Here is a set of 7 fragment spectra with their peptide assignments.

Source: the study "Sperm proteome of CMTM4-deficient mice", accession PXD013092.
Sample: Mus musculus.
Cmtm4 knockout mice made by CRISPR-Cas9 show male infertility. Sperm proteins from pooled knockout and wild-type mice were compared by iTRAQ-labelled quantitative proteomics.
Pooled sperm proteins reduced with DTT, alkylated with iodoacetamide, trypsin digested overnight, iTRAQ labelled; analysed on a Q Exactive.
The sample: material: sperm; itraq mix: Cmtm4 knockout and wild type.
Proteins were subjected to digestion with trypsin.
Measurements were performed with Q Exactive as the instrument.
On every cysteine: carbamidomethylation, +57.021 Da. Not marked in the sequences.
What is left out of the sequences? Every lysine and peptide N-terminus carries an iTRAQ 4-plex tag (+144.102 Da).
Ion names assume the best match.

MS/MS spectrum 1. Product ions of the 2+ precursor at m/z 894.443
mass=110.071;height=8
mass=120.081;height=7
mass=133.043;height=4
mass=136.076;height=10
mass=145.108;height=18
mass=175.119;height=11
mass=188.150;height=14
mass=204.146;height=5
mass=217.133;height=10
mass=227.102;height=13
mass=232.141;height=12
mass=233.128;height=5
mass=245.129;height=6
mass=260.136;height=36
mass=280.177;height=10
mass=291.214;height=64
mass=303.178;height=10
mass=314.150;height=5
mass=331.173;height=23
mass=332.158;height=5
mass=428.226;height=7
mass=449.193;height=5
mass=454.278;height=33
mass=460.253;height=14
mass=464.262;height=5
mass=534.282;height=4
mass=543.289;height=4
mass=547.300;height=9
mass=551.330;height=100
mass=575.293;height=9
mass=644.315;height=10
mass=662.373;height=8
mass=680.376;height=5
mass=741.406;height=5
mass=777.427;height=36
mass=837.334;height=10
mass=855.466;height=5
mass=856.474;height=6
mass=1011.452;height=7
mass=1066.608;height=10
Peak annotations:
120.081  imm(F)
136.076  imm(Y)
145.108  cleaved tag
217.133  internal PF-CO
227.102  internal PE
232.141  a1
245.129  internal PF
260.136  b1
291.214  y1
303.178  a2
314.150  internal PFS-H2O
331.173  b2
332.158  internal PFS
428.226  b3
454.278  y2
547.300  a4
551.330  y3
575.293  b4
644.315  b5-H2O
680.376  y4
777.427  y5
1011.452  b8
Proposed sequence: DAPFSFSDPEPYK (almost certain)

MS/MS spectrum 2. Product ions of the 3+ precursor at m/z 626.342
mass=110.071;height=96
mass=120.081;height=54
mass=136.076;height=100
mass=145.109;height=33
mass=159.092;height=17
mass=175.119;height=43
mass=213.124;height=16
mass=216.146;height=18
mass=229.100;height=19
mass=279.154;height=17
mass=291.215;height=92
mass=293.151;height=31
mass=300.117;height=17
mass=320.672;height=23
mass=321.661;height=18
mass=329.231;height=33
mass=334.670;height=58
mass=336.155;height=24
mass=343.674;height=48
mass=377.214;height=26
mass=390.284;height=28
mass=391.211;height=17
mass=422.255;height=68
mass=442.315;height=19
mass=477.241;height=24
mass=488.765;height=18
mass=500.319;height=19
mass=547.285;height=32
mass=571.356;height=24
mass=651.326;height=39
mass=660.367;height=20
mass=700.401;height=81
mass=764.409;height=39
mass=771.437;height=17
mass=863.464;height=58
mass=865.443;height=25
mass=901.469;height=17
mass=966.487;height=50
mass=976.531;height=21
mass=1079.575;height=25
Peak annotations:
110.071  imm(H)
136.076  imm(Y)
145.109  cleaved tag
216.146  b1
291.215  y1
329.231  b2
422.255  y2
442.315  b3
571.356  b4
651.326  y4
700.401  b5
764.409  y5
863.464  b6
901.469  y6
Proposed sequence: AIIEEYLHLNDMK (almost certain)

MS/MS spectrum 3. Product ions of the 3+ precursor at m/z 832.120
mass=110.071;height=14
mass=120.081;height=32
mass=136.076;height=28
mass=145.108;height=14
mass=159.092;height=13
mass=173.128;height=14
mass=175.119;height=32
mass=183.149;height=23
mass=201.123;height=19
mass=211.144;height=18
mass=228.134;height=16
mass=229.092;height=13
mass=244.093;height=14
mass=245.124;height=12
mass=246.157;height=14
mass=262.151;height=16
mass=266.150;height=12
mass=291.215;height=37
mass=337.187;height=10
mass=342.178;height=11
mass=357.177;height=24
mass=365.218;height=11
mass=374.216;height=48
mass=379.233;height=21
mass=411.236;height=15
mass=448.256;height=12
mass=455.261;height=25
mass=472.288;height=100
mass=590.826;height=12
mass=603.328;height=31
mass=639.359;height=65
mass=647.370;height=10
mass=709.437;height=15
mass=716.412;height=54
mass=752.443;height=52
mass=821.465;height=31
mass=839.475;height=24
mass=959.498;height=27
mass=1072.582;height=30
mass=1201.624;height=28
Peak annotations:
145.108  cleaved tag
173.128  internal IS-CO
175.119  y1
183.149  internal PI-CO
201.123  internal IS
211.144  internal PI
228.134  y4-NH3(2+)
229.092  internal NN
244.093  internal QD
245.124  y2-NH3
246.157  b1
262.151  y2
266.150  internal PPA
342.178  internal LNN
357.177  internal NLE
374.216  b2
379.233  internal PPAI
455.261  y4-NH3
472.288  y4
603.328  y5
639.359  b5
716.412  y6
752.443  b6
821.465  b7-H2O
839.475  b7
959.498  y8
1072.582  y9
1201.624  y10
Proposed sequence: TQPPAISLNNLELQDLMPISR (almost certain)

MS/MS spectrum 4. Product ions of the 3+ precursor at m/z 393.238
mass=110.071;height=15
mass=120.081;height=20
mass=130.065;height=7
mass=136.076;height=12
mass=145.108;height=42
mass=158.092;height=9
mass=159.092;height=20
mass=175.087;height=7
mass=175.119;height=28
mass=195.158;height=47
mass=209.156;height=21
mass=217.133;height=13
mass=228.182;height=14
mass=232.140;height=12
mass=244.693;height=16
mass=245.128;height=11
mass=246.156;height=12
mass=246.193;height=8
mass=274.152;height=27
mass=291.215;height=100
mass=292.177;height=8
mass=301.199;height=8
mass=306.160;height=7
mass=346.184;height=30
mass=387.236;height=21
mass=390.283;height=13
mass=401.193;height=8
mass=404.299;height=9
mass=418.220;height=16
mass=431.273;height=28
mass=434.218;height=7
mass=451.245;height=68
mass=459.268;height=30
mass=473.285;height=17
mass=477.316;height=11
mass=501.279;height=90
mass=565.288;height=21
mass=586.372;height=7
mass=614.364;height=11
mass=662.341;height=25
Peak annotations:
145.108  cleaved tag
232.140  b1
291.215  y1
346.184  b2
387.236  precursor-H2O(3+)
390.283  y2
431.273  a3
459.268  b3
477.316  y3
Proposed sequence: SNLLESVK (almost certain)

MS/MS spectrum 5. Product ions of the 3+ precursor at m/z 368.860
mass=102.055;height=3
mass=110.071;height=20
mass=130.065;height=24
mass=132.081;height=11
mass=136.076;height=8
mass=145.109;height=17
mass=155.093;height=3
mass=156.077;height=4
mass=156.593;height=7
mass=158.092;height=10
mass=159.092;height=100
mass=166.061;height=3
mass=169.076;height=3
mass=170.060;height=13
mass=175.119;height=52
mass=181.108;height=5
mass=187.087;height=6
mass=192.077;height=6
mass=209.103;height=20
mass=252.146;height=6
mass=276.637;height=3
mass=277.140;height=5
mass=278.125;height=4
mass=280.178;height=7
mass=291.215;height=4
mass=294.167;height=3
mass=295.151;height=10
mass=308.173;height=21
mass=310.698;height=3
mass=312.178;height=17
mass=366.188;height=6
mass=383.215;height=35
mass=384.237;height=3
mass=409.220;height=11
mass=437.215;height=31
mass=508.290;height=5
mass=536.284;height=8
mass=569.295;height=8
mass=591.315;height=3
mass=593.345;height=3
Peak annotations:
102.055  imm(E)
110.071  imm(H)
136.076  imm(Y)
145.109  cleaved tag
156.593  y2(2+)
158.092  y1-NH3
159.092  imm(W)
175.119  y1
181.108  internal AH-CO
209.103  internal AH
276.637  y4-NH3(2+)
280.178  a1
294.167  y2-H2O
295.151  y2-NH3
308.173  b1
312.178  y2
366.188  y3-NH3
383.215  y3
409.220  a2
437.215  b2
508.290  a3
536.284  b3
569.295  y4
Proposed sequence: YEVWAHR (almost certain)

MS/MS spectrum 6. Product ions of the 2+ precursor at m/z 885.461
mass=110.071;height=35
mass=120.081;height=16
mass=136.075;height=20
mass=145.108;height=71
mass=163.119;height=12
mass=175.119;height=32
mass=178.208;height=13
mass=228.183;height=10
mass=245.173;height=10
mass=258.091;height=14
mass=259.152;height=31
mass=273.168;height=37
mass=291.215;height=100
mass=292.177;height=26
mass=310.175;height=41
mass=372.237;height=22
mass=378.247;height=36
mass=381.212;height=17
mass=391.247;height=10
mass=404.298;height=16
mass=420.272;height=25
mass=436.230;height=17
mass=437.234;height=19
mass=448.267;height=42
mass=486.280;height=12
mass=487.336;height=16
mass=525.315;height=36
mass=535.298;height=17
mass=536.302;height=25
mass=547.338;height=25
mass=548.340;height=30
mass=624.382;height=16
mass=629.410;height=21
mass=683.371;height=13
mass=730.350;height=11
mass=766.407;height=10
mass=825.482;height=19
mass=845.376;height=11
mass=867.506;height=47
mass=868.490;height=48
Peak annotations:
120.081  imm(F)
145.108  cleaved tag
259.152  b1
291.215  y1
372.237  b2
378.247  y2
486.280  b3
525.315  y3
624.382  y4
730.350  b5
845.376  b6
Proposed sequence: NLNEDDTSLVFSK (almost certain)

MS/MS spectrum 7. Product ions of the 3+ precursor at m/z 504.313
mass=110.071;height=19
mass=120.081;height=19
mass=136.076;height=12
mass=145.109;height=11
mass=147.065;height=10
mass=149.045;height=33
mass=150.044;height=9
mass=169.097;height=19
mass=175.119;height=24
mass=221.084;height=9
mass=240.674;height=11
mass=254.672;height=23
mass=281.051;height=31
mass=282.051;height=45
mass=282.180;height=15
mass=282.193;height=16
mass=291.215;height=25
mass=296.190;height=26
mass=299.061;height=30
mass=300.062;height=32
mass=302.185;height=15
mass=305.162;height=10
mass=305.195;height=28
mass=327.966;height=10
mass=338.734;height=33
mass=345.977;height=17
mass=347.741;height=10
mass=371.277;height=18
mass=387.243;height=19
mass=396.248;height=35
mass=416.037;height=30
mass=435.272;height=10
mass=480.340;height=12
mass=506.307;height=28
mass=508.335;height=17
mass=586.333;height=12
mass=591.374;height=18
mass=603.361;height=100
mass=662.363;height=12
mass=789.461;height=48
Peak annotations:
110.071  imm(H)
120.081  imm(F)
145.109  cleaved tag
169.097  internal PA
175.119  y1
254.672  b3(2+)
282.180  internal PAL
296.190  b4-H2O(2+)
302.185  y5(2+)
305.162  y2-NH3
305.195  b4(2+)
371.277  b2
396.248  b6-H2O(2+)
435.272  y3
480.340  a3
506.307  y4
508.335  b3
586.333  y5-NH3
591.374  b4-H2O
603.361  y5
789.461  y7
Proposed sequence: LLHTISVPALFR (almost certain)